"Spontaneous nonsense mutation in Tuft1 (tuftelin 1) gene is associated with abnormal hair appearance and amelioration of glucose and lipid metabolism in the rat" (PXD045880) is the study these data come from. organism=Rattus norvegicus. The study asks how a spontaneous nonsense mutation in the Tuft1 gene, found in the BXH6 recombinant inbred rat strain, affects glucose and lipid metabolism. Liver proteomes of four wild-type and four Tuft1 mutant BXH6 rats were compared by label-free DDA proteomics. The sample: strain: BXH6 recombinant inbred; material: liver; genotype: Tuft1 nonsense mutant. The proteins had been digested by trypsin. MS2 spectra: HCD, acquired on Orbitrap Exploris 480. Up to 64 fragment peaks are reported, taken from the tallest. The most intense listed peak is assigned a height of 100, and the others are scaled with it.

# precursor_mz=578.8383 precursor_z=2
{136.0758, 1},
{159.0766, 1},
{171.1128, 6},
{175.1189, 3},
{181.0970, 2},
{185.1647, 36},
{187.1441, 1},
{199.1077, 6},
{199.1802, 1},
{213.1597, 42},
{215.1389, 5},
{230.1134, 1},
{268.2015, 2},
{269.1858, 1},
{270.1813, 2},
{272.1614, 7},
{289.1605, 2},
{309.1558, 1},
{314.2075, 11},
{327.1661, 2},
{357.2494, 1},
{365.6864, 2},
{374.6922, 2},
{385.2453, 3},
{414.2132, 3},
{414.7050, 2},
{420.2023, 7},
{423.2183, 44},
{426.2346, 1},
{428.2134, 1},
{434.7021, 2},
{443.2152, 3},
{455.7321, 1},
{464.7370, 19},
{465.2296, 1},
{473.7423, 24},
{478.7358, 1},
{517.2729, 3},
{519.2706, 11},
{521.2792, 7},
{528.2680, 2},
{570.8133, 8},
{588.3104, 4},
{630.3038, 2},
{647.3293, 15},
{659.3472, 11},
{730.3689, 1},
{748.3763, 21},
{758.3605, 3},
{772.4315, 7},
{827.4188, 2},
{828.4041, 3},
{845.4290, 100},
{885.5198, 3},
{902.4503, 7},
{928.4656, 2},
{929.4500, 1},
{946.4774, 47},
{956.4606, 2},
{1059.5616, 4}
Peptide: TGLLIAAGGGGAAK [high]
Chemical formula: C50H89N15O16 | Precursor mass error: +0.8 ppm | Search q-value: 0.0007 | Neutral mass: 1155.662 Da
Labelled peaks: y7 at 517.2729 | y8 +A at 588.3104 | y9 +A at 659.3472 | y10 +I at 772.4315 | y11 +L at 885.5198 | b2 +TG at 159.0766 | b3 +L at 272.1614 | b4 +L at 385.2453 | a4 at 357.2494